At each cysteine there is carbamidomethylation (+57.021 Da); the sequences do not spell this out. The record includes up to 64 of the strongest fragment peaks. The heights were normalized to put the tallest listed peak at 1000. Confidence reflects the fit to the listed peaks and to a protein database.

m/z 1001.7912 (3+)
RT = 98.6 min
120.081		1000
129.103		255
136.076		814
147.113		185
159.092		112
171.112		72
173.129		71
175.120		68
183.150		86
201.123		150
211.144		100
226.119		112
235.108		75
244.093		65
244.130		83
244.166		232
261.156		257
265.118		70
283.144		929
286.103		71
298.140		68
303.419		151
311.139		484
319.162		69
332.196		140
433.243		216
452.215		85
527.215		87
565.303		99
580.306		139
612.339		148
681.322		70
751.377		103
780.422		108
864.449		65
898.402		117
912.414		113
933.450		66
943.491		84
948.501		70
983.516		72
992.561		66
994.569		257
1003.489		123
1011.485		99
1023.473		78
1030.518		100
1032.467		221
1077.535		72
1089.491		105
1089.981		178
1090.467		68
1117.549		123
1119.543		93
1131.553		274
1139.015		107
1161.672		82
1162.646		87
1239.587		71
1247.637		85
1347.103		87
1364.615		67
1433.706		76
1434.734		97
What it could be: none found

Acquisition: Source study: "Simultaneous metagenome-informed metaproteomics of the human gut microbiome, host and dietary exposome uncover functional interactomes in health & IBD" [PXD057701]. The study's record names Homo sapiens and Mus musculus. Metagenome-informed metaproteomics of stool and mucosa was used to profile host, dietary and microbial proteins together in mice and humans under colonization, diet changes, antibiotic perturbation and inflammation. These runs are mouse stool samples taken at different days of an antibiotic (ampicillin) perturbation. Digestion protease: trypsin. Fragmentation technique: HCD.